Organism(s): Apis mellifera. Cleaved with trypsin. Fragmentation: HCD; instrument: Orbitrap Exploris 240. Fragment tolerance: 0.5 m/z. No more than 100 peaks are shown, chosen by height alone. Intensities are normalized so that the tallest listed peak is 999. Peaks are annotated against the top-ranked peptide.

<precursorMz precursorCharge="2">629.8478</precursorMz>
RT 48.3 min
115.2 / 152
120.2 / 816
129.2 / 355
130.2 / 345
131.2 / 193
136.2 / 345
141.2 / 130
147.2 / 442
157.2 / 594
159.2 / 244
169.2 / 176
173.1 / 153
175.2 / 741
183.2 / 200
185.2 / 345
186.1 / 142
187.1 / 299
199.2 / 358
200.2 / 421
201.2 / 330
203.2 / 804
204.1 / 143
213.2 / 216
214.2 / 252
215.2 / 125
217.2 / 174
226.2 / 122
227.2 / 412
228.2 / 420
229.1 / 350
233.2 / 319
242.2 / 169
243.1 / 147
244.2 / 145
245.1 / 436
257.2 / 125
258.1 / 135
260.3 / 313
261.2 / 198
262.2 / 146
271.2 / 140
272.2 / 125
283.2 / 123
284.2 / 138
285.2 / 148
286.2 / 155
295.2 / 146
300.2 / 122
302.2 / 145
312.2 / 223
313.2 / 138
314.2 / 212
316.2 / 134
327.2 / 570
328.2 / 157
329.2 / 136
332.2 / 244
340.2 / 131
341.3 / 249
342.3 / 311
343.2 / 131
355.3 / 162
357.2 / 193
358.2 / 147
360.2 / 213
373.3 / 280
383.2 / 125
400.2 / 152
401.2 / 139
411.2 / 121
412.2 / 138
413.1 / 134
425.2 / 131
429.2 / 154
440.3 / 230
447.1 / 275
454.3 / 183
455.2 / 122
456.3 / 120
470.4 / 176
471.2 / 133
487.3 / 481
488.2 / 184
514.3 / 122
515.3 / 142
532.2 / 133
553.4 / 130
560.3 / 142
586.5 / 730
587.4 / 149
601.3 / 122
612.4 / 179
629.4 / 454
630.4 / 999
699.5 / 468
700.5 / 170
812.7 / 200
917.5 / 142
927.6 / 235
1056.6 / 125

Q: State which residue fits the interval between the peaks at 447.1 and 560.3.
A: For a gap of 113.2, the match is leucine or isoleucine (L/I), with residue mass 113.1.

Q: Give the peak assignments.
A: 147.2 [y(1) +K], 260.3 [y(2) +L], 373.3 [y(3) +L], 487.3 [y(4) +N], 586.5 [y(5) +V], 699.5 [y(6) +L], 812.7 [y(7) +L], 927.6 [y(8) +D], 1056.6 [y(9) +E], 203.2 [b(2) +SD], 332.2 [b(3) +E], 447.1 [b(4) +D], 560.3 [b(5) +L], 129.2 [y(1)-H2O], 242.2 [y(2)-H2O], 470.4 [y(4)-NH3], 185.2 [b(2)-H2O], 314.2 [b(3)-H2O], 429.2 [b(4)-H2O], 175.2 [a(2)], 488.2 [y(4) 13C], 587.4 [y(5) 13C], 700.5 [y(6) 13C]

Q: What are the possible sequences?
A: SDEDLLVNLLK
How sure: 0.99
Lower-ranked matches: none

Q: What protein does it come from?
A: Proteasome inhibitor PI31 subunit (409668, A0A7M7R730), residues 90 to 100.